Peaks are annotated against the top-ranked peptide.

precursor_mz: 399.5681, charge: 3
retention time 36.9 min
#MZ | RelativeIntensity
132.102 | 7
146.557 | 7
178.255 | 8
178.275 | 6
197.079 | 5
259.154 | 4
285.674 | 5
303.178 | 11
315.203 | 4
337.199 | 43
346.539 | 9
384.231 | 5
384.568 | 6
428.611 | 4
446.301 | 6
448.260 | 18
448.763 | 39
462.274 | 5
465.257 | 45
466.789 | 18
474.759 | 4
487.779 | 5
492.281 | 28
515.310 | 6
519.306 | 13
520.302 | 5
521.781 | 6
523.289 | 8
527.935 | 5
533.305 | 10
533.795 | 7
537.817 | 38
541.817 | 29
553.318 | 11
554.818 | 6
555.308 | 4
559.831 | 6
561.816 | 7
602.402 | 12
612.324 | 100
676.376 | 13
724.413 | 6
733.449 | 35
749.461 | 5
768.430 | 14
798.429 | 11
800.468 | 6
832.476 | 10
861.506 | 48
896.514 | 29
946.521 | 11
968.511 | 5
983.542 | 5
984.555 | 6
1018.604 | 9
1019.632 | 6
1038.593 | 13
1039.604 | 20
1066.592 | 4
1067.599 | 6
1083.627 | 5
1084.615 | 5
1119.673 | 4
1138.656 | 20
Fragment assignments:
y1: 132.102
int KSV: 315.203
c2: 337.199
y4: 446.301
c6^2+: 448.763
c3: 465.257
b7-H2O^2+: 474.759
c7^2+: 492.281
int FRKS: 519.306
b8^2+: 533.305
c8^2+: 541.817
y5: 602.402
c4: 612.324
z6: 733.449
y6: 749.461
c5: 768.430
z7: 861.506
c6: 896.514
c7: 983.542
Top candidate: YRQFRKSVL (near certain)
Modifications: none
Molecular formula: C55H89N17O13
Explained intensity: 55%
Bond coverage: 7 of 8
Organism: Homo sapiens
Measured neutral mass: 1195.682 Da
Order not shown by the fragments: Y1-R2

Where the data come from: The sample originates from Homo sapiens. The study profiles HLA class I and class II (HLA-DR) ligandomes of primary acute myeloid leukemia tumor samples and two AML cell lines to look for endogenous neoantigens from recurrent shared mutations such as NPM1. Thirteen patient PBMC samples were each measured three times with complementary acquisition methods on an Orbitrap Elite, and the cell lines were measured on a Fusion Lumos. Recorded for this sample: clinical group: acute myeloid leukemia; extract: HLA-bound peptides (immunoprecipitation). No enzymatic digestion preceded the measurement of these peptides. The method of fragmentation was EThcD.